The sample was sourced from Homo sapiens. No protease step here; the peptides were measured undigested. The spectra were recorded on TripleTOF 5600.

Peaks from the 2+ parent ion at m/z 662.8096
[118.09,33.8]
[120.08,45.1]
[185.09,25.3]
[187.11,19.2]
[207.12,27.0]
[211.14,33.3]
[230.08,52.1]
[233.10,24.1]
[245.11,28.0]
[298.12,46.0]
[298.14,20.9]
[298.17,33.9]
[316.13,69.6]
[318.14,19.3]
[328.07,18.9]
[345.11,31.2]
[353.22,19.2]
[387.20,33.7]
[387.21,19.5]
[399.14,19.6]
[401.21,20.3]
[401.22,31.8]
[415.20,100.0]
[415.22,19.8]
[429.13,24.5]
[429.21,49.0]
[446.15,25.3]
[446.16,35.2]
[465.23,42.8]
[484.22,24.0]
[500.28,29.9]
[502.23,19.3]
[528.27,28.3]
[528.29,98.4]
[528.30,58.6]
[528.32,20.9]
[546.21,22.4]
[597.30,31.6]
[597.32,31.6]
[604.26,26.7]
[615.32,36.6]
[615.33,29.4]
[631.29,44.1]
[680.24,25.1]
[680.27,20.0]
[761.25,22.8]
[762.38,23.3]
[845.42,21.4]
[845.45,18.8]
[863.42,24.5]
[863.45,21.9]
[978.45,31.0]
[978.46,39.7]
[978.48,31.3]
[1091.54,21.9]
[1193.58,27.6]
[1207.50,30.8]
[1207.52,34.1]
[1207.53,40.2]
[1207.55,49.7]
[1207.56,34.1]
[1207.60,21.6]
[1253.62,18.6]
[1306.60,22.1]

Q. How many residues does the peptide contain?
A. Its length is 12 residues.

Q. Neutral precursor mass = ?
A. Taking the proton mass 1.00728 off the m/z and then multiplying by 2 gives 1323.605 Da.

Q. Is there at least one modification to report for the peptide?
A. None to report.

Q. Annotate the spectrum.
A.
y1 +V 118.09
b2 +IP 211.14
b3 +S 298.17
b4 +M 429.21
b5 +V 528.29
b6 +S 615.32
b7 +F 762.38
b8 +T 863.42
b9 +D 978.46
b11 +ND 1207.53
y5-17 546.21
b6-18 597.30
b8-18 845.42
a4 401.22
a5 500.28
internal-PSM-18 298.12
internal-PSM 316.13
internal-PSMV 415.20
internal-TDND 446.15
internal-PSMVS 502.23
F immonium 120.08

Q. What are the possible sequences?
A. IPSMVSFTDNDV [0.95]